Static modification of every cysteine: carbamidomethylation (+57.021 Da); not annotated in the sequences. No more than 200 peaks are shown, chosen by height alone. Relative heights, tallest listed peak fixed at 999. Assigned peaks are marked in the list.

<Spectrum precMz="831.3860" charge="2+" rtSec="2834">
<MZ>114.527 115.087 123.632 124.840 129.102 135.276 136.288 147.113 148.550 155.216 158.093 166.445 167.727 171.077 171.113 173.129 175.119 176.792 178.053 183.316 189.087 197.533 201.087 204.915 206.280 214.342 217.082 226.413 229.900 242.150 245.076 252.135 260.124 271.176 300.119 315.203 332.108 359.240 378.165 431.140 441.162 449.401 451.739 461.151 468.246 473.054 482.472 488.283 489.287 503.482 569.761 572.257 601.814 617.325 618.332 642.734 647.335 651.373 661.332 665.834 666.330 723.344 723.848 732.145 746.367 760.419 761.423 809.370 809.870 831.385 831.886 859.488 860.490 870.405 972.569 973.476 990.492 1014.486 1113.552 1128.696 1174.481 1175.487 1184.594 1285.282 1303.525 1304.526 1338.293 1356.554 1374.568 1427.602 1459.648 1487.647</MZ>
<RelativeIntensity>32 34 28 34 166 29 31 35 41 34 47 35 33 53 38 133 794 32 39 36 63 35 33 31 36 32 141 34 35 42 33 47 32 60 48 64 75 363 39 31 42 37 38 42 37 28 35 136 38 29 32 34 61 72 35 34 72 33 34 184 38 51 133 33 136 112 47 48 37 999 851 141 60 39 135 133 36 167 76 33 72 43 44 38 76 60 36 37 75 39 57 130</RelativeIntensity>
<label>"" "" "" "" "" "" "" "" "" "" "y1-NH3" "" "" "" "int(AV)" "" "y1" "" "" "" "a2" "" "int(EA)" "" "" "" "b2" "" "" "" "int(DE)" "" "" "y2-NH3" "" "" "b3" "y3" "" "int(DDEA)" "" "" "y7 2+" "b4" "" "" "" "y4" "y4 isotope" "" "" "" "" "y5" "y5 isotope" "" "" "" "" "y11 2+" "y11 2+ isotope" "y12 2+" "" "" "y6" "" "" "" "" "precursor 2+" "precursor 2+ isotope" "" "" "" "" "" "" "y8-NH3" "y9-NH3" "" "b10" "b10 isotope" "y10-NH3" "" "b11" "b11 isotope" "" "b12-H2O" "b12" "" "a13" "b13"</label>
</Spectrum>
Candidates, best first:
1) TDDEAVEREEEAIR (firm, 99%)
Mods: none
Elemental formula: C66H108N20O30
Intensity explained: 64%
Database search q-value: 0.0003
Precursor neutral mass: 1660.757 Da

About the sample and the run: The proteins were cleaved with trypsin. Instrument used: Q Exactive.